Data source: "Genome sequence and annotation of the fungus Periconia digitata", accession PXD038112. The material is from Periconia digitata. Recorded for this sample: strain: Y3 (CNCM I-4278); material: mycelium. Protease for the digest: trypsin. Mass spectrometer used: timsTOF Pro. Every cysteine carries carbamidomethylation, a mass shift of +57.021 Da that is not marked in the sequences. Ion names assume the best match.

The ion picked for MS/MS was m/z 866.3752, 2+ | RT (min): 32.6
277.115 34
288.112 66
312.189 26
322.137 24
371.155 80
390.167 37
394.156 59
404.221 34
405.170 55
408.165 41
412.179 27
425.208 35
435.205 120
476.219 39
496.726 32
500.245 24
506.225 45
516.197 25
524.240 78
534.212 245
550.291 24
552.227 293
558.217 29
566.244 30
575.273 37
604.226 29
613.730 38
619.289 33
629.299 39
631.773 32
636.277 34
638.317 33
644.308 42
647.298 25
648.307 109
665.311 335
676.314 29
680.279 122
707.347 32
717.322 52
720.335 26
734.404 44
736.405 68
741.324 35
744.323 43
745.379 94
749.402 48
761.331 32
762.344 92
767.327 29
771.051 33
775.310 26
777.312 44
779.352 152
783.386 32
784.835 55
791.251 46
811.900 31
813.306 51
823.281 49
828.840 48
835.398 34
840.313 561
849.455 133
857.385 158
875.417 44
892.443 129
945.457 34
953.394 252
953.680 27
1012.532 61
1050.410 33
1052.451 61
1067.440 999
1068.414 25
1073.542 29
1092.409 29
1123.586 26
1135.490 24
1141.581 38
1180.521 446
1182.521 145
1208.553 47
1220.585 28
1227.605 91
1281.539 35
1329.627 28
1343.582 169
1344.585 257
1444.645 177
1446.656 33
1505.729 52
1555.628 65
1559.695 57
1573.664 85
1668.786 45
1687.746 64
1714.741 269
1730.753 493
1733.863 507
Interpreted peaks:
  435.21 y3 +MER
  566.24 y4 +M
  680.28 y5 +N
  840.31 y6 +C
  953.39 y7 +I
  1067.44 y8 +N
  1180.52 y9 +I
  1343.58 y10 +Y
  1444.65 y11 +T
  1573.66 y12 +E
  552.23 b5
  665.31 b6 +I
  779.35 b7 +N
  892.44 b8 +I
  1052.45 b9 +C
  823.28 y6-NH3
  1050.41 y8-NH3
  371.16 b4-H2O
  534.21 b5-H2O
  647.30 b6-H2O
  761.33 b7-H2O
  875.42 b8-NH3
  394.16 int. ETY
  1344.59 y10 13C
Top candidate: SAETYINICNMMER
Estimated probability: 99%
Lower-ranked matches: none found
Mods: only the fixed ones
Chemical formula: C70H114N20O25S3
Precursor mass error: -3.9 ppm
Backbone bonds with an ion: 10 of 13
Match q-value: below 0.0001
Protein: Sorting nexin MVP1 (PDIGIT_LOCUS14420, A0A9W4XWQ1)
Residues: 350-363
Protein's organism: Periconia digitata
Measured neutral mass: 1730.736 Da
Residues the ladder does not order: S1-A2, M12-R14